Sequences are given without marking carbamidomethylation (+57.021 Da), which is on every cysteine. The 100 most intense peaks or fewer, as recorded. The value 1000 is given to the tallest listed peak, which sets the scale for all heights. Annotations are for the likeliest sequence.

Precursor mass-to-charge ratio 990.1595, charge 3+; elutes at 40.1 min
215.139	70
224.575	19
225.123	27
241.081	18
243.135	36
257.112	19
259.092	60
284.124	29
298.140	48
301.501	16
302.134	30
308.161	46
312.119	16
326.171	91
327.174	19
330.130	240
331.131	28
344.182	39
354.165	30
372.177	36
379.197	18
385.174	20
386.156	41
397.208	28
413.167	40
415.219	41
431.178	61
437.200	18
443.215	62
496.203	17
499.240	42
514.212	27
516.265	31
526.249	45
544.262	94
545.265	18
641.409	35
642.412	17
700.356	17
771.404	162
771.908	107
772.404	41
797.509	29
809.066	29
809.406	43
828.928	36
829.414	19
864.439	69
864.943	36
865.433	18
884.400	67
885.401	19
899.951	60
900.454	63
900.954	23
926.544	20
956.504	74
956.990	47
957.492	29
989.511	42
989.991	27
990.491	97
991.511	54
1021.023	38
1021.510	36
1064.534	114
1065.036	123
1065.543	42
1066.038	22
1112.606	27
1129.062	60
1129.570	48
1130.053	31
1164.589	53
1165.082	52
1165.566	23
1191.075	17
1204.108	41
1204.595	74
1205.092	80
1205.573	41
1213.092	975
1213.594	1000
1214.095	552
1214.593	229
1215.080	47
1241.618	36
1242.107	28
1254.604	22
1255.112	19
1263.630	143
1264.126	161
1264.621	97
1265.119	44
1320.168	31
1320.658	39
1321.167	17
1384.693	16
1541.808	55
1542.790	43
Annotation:
- y5, 641.409
- y6, 797.509
- y7, 926.544
- y9, 1112.606
- y12++, 700.356
- y14, 1541.808
- y14++, 771.404
- y15++, 828.928
- y16++, 864.439
- y17++, 899.951
- y18++, 956.504
- y19++, 1021.023
- y20++, 1064.534
- y21++, 1129.062
- y22++, 1164.589
- y23++, 1213.092
- y24++, 1263.630
- y25++, 1320.168
- y26++, 1384.693
- b3, 330.130
- b4, 443.215
- b5, 544.262
- y23-H2O++, 1204.108
- y23-NH3++, 1204.595
- y24-H2O++, 1254.604
- b3-H2O, 312.119
- b5-H2O, 526.249
- a3, 302.134
- a4, 415.219
- a5, 516.265
- int. LT, 215.139
- int. EL-H2O, 225.123
- int. EE-H2O, 241.081
- int. EL, 243.135
- int. EE, 259.092
- int. PAE, 298.140
- int. ELT-H2O, 326.171
- int. ELT, 344.182
- int. EEL-H2O, 354.165
- int. EEL, 372.177
- int. PAES, 385.174
- int. PAESE, 514.212
- int. ELT-H2O M+1, 327.174
- b3 M+1, 331.131
- b5 M+1, 545.265
- y5 M+1, 642.412
- y14++ M+1, 771.908
- y14++ M+2, 772.404
- y16++ M+1, 864.943
- y17++ M+1, 900.454
- y17++ M+2, 900.954
- y20++ M+1, 1065.036
- y20++ M+2, 1065.543
- y20++ M+3, 1066.038
- y21++ M+1, 1129.570
- y22++ M+1, 1165.082
- y23-NH3++ M+1, 1205.092
- y23++ M+1, 1213.594
- y23++ M+2, 1214.095
- y23++ M+3, 1214.593
- y24-H2O++ M+1, 1255.112
- y24++ M+1, 1264.126
- y24++ M+2, 1264.621
- y24++ M+3, 1265.119
Proposed peptides:
1) AEELTPAESELAADAAGTEGEERPIKQR (confidence 0.99)
Formula: C123H202N36O49
Calculated mass: 2967.4421 Da
Share of listed intensity explained: 83%
Cleavages seen: 18 of 27
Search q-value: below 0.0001
Neutral mass: 2967.457 Da
Stretches of unproven order: A1-E2, G17-E19, G20-E21, P24-R28

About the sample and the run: Species: Streptomyces peucetius subsp. caesius. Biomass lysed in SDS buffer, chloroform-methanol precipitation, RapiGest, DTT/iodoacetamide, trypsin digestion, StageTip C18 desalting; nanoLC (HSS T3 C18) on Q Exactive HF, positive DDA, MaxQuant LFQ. For digestion, trypsin was used. Mass spectrometer: Q Exactive HF. Fragmentation method: HCD.